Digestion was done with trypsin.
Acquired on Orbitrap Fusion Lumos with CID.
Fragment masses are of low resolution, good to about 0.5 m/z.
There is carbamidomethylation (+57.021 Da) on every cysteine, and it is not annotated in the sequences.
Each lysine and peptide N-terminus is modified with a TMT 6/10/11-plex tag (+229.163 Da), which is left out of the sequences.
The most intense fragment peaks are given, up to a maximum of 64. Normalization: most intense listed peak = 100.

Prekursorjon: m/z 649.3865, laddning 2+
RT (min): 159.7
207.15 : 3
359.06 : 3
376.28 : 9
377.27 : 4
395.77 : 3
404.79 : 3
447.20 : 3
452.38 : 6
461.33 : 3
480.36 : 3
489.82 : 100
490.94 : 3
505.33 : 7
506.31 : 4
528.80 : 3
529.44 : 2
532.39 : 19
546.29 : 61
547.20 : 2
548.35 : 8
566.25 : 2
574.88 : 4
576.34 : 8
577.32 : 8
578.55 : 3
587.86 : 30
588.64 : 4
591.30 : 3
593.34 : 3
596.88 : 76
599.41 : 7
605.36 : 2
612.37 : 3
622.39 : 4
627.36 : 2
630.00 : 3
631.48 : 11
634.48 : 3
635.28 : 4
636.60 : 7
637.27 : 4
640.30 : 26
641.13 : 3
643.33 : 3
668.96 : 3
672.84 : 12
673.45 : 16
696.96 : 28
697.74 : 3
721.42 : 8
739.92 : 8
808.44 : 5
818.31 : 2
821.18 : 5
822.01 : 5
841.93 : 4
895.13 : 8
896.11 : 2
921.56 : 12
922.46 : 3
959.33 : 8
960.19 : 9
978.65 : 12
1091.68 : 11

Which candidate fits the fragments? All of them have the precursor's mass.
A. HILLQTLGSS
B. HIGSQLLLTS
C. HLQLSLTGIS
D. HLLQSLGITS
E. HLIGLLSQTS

Answer D: HLLQSLGITS. Per candidate, the matched b and y ions number 4 for A, 9 for B, 11 for C, 16 for D and 7 for E.

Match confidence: 99%
Marked peaks:
207.15  y2
452.38  a2
480.36  b2
489.82  b7²⁺
546.29  b8²⁺
576.34  b3-NH3
593.34  b3
596.88  b9²⁺
640.30  precursor-H2O²⁺
721.42  b4
808.44  b5
921.56  b6
922.46  b6 M+1
978.65  b7
1091.68  b8